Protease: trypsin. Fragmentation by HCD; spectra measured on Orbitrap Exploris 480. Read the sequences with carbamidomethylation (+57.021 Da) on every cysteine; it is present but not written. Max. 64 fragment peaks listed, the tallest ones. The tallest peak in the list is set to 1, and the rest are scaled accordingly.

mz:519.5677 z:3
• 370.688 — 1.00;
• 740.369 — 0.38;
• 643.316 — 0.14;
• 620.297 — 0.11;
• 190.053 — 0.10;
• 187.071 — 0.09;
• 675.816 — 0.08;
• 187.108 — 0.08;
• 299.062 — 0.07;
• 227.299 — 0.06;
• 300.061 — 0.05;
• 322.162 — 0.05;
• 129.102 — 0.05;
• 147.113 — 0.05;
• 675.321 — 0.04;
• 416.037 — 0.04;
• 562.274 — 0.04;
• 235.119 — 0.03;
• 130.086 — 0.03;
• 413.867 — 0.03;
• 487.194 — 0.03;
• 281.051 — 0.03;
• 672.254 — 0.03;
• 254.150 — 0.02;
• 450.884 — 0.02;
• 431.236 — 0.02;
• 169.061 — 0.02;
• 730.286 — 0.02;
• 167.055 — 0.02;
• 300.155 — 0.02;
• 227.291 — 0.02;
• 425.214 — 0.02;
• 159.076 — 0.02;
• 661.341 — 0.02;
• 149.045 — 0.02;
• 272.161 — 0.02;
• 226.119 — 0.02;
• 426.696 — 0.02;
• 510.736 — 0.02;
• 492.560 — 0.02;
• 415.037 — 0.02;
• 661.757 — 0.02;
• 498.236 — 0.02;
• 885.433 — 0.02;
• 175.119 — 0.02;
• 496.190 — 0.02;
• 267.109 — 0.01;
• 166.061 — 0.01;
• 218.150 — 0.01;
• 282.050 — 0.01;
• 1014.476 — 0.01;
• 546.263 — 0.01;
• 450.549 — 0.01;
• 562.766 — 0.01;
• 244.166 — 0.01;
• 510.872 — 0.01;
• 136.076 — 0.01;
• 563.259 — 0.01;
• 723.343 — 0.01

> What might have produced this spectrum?
(ac)-M(ox)QPQESHVHYSR, 99%

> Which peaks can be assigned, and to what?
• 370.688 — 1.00 [unknown];
• 740.369 — 0.38 [unknown];
• 643.316 — 0.14 [unknown];
• 620.297 — 0.11 [y10++];
• 190.053 — 0.10 [b1+];
• 187.071 — 0.09 [unknown];
• 675.816 — 0.08 [y11-NH3++];
• 187.108 — 0.08 [unknown];
• 299.062 — 0.07 [unknown];
• 227.299 — 0.06 [unknown];
• 300.061 — 0.05 [unknown];
• 322.162 — 0.05 [unknown];
• 129.102 — 0.05 [unknown];
• 147.113 — 0.05 [unknown];
• 675.321 — 0.04 [y11-H2O++];
• 416.037 — 0.04 [unknown];
• 562.274 — 0.04 [y4+];
• 235.119 — 0.03 [unknown];
• 130.086 — 0.03 [unknown];
• 413.867 — 0.03 [y10+++];
• 487.194 — 0.03 [unknown];
• 281.051 — 0.03 [unknown];
• 672.254 — 0.03 [unknown];
• 254.150 — 0.02 [unknown];
• 450.884 — 0.02 [unknown];
• 431.236 — 0.02 [unknown];
• 169.061 — 0.02 [unknown];
• 730.286 — 0.02 [unknown];
• 167.055 — 0.02 [unknown];
• 300.155 — 0.02 [unknown];
• 227.291 — 0.02 [unknown];
• 425.214 — 0.02 [y3+];
• 159.076 — 0.02 [unknown];
• 661.341 — 0.02 [y5+];
• 149.045 — 0.02 [unknown];
• 272.161 — 0.02 [unknown];
• 226.119 — 0.02 [unknown];
• 426.696 — 0.02 [unknown];
• 510.736 — 0.02 [unknown];
• 492.560 — 0.02 [unknown];
• 415.037 — 0.02 [unknown];
• 661.757 — 0.02 [unknown];
• 498.236 — 0.02 [precursor-CH4SO+++];
• 885.433 — 0.02 [y7+];
• 175.119 — 0.02 [y1+];
• 496.190 — 0.02 [unknown];
• 267.109 — 0.01 [unknown];
• 166.061 — 0.01 [unknown];
• 218.150 — 0.01 [unknown];
• 282.050 — 0.01 [unknown];
• 1014.476 — 0.01 [y8+];
• 546.263 — 0.01 [unknown];
• 450.549 — 0.01 [unknown];
• 562.766 — 0.01 [y9-H2O++];
• 244.166 — 0.01 [unknown];
• 510.872 — 0.01 [unknown];
• 136.076 — 0.01 [immonium Y];
• 563.259 — 0.01 [y9-NH3++];
• 723.343 — 0.01 [unknown]
Probable second peptide in the scan: EGIPPDQQR/2 at m/z 520.26, with b2+ 187.071, b3+ 300.155, y3+ 431.236, y4+ 546.263, y5+ 643.316, y6+ 740.369